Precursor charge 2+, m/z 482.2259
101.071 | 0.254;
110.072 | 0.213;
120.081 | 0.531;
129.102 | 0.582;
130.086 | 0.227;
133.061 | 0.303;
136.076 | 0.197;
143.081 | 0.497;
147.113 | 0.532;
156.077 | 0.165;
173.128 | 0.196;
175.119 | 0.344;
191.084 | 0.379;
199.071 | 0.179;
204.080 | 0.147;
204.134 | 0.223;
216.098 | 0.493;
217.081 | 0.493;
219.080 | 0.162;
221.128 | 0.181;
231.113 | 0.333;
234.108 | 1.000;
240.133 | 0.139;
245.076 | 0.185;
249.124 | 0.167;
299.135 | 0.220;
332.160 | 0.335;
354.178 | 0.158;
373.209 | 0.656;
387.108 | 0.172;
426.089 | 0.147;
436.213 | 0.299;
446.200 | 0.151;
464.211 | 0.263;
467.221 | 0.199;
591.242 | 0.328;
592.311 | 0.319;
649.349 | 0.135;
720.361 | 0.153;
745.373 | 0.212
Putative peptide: SMEKDPEK
Match confidence: high, 90%
Elemental formula: C39H66N10O16S
Protein: Chlorophyll a-b binding protein 6, chloroplastic (LHCA1, Q01667)
Species: Arabidopsis thaliana
Measured neutral mass: 962.437 Da
Stretches of unproven order: S1-M2, E3-D5, P6-E7
Annotation:
373.21	y3+
129.10	y1-H2O+
147.11	y1+
191.08	a2+
591.24	b5+
130.09	y1-NH3+
745.37	y6+
219.08	b2+

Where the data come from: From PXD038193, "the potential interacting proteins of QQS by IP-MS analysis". The sample was obtained from Arabidopsis thaliana. Sample conditions: material: anthers; time: flower stage 12-15; genotype: wild type; extract: anti-FLAG immunoprecipitation. Proteins were proteolysed with trypsin. Mass spectrometer: LTQ. Fragmentation method: HCD.